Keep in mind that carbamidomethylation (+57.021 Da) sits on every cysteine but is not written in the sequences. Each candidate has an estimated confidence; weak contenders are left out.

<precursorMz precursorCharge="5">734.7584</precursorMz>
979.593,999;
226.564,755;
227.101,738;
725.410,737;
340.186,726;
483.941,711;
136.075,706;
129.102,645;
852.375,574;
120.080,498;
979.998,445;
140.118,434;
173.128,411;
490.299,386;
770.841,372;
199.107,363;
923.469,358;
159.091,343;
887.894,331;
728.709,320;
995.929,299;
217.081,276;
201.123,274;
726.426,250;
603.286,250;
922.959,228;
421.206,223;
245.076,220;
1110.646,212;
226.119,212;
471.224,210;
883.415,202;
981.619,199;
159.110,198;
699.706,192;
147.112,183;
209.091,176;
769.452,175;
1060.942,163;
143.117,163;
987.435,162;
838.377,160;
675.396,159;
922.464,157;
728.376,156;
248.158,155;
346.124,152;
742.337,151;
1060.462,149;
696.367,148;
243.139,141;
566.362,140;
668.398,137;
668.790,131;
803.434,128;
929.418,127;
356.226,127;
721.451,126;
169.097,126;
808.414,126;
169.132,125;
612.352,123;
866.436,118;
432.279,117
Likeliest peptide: KPEDIGAGDQGHMFGYATDETPELMPLTHVLATK
Estimated confidence: 90%
Calculated mass: 3668.7491 Da
Cleavages seen: 18 of 33
Measured neutral mass: 3668.756 Da
Ion assignments: 147.112 y1, 248.158 y2, 432.279 y4, 668.398 y6, 769.452 y7, 979.593 y9, 490.299 y9(2+), 1110.646 y10, 612.352 y11(2+), 725.410 y13(2+), 483.941 y13(3+), 883.415 b9, 603.286 b12(2+), 668.790 b13(2+), 742.337 b14(2+), 770.841 b15(2+), 852.375 b16(2+), 887.894 b17(2+), 995.929 b19(2+), 1060.462 b20(2+), 129.102 y1-H2O, 169.097 b3-H2O(2+), 227.101 b4-NH3(2+), 929.418 b18-H2O(2+), 987.435 b19-NH3(2+), 199.107 internal TP, 217.081 internal TD, 245.076 internal ED, 340.186 internal PEL, 346.124 internal TDE, 471.224 internal PELM, 120.080 F immonium, 136.075 Y immonium

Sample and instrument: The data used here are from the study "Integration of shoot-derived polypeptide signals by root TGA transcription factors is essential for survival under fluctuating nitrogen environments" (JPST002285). The sample was sourced from Arabidopsis thaliana. The digest was prepared with trypsin. How were the spectra acquired? On Orbitrap Exploris 480, using HCD.